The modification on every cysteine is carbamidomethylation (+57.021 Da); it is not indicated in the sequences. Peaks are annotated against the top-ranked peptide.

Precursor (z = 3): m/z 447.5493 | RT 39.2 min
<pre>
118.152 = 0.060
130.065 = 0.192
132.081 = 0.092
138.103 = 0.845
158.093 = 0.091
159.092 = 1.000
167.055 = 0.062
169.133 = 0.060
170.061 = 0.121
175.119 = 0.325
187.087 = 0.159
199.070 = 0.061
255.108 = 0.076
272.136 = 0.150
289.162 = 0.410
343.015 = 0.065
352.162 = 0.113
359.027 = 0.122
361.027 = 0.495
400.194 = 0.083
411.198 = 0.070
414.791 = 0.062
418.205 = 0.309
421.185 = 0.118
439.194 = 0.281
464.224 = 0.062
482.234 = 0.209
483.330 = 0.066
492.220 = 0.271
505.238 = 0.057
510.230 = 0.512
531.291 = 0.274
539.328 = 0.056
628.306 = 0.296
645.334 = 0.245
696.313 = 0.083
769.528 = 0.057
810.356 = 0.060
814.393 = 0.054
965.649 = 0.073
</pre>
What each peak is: 175.119 y1 +R; 289.162 y2 +N; 418.205 y3 +E; 531.291 y4 +L; 645.334 y5 +N; 352.162 b3 +(me2)-HGE; 439.194 b4 +S; 510.230 b5 +A; 696.313 b6 +W; 810.356 b7 +N; 158.093 y1-NH3; 272.136 y2-NH3; 400.194 y3-H2O; 628.306 y5-NH3; 814.393 y6-NH3; 421.185 b4-H2O; 492.220 b5-H2O; 138.103 a1; 411.198 a4; 482.234 a5; 159.092 imm W
Top hit: (me2)-HGESAWNLENR (0.90)
Modified residues: dimethylation on the N-terminus
Chemical formula: C57H85N19O19
Theoretical neutral mass: 1339.6269 Da
Protein: Phosphoglycerate mutase 1 (Pgam1, Q9DBJ1)
Measured neutral mass: 1339.626 Da
Stretches of unproven order: H1-E3

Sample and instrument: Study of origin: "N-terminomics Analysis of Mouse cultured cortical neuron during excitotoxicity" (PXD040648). Species of origin: Mus musculus. Recorded for this sample: strain: C57BL/6; material: primary cortical neurons (embryonic, 7 days in vitro); medium: neurobasal medium with B27; extract: N-terminal peptide enrichment (TAILS); fraction: fraction 2. Digestion was done with trypsin. Fragment spectra were generated by HCD and measured on LTQ Orbitrap.